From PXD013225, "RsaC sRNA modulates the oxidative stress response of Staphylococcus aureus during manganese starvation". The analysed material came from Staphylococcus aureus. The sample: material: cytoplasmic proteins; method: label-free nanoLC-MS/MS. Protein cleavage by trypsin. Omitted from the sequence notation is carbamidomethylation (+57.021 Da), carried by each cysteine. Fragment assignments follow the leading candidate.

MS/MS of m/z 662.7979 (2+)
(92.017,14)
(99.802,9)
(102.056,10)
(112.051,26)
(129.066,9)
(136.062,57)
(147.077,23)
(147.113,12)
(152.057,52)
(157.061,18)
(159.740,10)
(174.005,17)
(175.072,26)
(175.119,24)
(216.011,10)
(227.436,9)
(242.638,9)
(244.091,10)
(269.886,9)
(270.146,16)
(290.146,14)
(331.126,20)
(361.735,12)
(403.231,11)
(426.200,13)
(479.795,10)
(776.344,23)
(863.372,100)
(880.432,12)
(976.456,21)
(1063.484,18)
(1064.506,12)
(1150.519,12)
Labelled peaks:
175.119,y1
290.146,y2
403.231,y3
776.344,y6
863.372,y7
976.456,y8
1063.484,y9
1150.519,y10
175.072,b2
157.061,b2-H2O
244.091,b3-H2O
331.126,b4-H2O
147.077,a2
102.056,E immonium
Candidate: SSSSLSDEEIDR
Match probability: 99%
Formula: C51H85N15O26 | Calculated mass: 1323.5790 Da | Explained intensity: 51% | Measured neutral mass: 1323.581 Da | Termini: one end was not made by the enzyme | Residues whose order the peaks leave open: D7-E9